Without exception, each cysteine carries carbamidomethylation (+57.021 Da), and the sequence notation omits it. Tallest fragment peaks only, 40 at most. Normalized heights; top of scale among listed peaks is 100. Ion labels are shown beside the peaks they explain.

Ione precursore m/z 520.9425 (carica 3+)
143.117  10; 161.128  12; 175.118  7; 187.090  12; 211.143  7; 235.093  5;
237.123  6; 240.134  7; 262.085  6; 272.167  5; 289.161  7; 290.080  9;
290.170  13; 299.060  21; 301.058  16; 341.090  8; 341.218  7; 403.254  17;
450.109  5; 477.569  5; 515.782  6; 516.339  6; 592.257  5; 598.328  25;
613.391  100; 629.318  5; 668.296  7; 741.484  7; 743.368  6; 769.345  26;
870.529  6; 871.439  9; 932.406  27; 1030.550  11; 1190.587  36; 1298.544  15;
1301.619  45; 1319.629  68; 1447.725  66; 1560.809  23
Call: unknown
Measured neutral mass: 1559.806 Da

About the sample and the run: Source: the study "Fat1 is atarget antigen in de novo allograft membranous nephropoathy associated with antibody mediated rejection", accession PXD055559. Material from Homo sapiens was analysed. Experimental condition: material: kidney allograft glomeruli (laser-microdissected, FFPE). Protease used: trypsin. The instrument was Q Exactive.